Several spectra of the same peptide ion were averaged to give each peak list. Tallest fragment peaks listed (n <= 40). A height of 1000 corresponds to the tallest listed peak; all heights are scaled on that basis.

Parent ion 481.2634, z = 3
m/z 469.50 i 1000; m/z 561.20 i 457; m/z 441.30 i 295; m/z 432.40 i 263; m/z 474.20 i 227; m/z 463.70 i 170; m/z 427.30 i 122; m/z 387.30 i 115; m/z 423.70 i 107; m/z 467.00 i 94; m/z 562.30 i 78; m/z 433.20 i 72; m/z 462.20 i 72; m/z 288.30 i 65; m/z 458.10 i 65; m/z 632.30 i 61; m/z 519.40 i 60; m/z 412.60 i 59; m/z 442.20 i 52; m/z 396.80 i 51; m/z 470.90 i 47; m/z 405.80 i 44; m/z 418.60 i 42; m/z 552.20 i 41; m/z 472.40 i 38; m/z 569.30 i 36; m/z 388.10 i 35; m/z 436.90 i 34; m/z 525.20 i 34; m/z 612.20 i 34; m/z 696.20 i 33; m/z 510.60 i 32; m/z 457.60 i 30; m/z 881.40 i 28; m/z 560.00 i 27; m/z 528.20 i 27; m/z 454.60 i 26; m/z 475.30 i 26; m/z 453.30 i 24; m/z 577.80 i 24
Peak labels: 387.30: y(3), 388.10: y(3) isotope, 405.80: b(8)++, 432.40: b(9)-H2O++, 441.30: b(9)++, 474.20: y(4), 475.30: y(4) isotope, 528.20: b(11)++, 552.20: b(5), 561.20: y(5), 562.30: y(5) isotope, 577.80: b(12)++, 632.30: y(6), 696.20: b(7), 881.40: b(9)
Candidates, best first:
  STHLLGSNASSVIR [99%]
PTMs: none
Elemental formula: C60H104N20O21
Theoretical neutral mass: 1440.7685 Da
Matched intensity: 42%

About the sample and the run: Taxon: Escherichia coli. The experiment used CID for fragmentation. Fragment m/z values are accurate only to about 0.5.